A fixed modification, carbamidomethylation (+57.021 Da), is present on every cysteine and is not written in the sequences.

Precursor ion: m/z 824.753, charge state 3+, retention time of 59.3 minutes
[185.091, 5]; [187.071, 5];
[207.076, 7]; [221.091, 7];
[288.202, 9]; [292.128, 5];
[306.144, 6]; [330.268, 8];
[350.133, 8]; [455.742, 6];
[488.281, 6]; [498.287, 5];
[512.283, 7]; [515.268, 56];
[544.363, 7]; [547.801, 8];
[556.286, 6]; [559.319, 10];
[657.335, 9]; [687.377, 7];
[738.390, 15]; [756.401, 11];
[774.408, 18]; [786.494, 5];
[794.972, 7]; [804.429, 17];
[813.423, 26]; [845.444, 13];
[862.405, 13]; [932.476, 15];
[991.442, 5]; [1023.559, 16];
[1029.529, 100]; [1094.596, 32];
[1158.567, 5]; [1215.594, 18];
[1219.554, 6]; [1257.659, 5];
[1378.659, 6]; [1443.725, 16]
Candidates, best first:
  (carb)-YVIHTVGPIAYGEPSASQAAELR (confident)
Formula: C110H170N30O35; Calculated monoisotopic mass: 2471.2445 Da; Share of listed intensity explained: 86%; Source protein: ADP-ribose glycohydrolase MACROD1 (MACROD1, Q9BQ69); Location: 222-244; Measured neutral mass: 2471.237 Da; Order taken from the database: I3-H4, A20-E21, L22-R23
Fragment annotation:
y10	1029.529
y10(2+)	515.268
b10	1094.596
b7	813.423
y12	1215.594
y7	774.408
b9	1023.559
b13	1443.725
b6-H2O	738.390
y9	932.476
y8	845.444
b6	756.401
y5	559.319
y2	288.202
b5	657.335
internal YGE	350.133
b10(2+)	547.801
y6	687.377
b1	207.076
internal YG	221.091
b9(2+)	512.283
y4	488.281
b4	556.286
b2	306.144
b8(2+)	455.742
y13	1378.659
b11	1257.659
internal AYG	292.128
y11	1158.567
internal GE	187.071
internal PS	185.091

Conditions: Species sampled: Homo sapiens. Digestion: trypsin. MS2 fragmentation method: HCD.